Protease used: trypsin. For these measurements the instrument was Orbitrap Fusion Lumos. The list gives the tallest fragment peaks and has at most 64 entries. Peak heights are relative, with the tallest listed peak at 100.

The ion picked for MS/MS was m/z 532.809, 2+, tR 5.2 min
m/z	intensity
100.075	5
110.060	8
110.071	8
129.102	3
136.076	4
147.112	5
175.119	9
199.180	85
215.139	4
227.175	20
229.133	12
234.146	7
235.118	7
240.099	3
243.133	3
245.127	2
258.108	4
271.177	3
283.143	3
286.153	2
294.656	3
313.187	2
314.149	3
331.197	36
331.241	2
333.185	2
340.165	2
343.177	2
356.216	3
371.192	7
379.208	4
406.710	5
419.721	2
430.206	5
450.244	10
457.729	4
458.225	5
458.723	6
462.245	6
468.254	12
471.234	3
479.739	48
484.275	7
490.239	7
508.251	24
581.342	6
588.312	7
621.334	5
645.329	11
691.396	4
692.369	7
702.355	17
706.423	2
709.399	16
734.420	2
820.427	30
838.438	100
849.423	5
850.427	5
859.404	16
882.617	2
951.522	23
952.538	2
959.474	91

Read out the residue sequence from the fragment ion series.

Precursor: m/z 532.809; charge: 2+; neutral mass: 1063.603 Da.

y ladder as read from the C-terminus, with water plus a proton (19.018) as the base:
y1 147.112: +128.094 = K
y2 234.146: +87.034 = S
y3 331.197: +97.051 = P
y4 468.254: +137.057 = H
y5 581.342: +113.088 = L/I
y6 709.399: +128.057 = Q
y7 838.438: +129.039 = E
y8 951.522: +113.084 = L/I
Beyond the last y ion, up to the whole peptide (MH+): 113.09 = L/I

b series from the N-terminal end, starting value H+ (1.007):
b2 227.175: +226.168 = perhaps L/I + L/I
b3 356.216: +129.041 = E
b4 484.275: +128.059 = Q
b6 734.420: +250.145 = a gap consistent with H + L/I
End of the b ladder to MH+ - H2O: 312.18 = an unread stretch

Assigned peptide LIEQIHPSK, theoretical mass 1063.603 Da. The steps do not tell L from I, so the letters chosen there are not shown by the ladders.

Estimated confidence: near certain
Fragment matches: 110.071 = imm H; 129.102 = y1-H2O; 147.112 = y1; 199.180 = a2; 215.139 = internal IE-CO; 227.175 = b2; 234.146 = y2; 235.118 = internal HP; 240.099 = internal EQ-H2O; 243.133 = internal IE; 258.108 = internal EQ; 313.187 = y3-H2O; 331.197 = y3; 356.216 = b3; 371.192 = internal IEQ; 379.208 = internal QIH; 419.721 = y7^2+; 450.244 = y4-H2O; 468.254 = y4; 484.275 = b4; 508.251 = internal EQIH; 581.342 = y5; 691.396 = y6-H2O; 692.369 = y6-NH3; 706.423 = a6; 709.399 = y6; 734.420 = b6; 820.427 = y7-H2O; 838.438 = y7; 951.522 = y8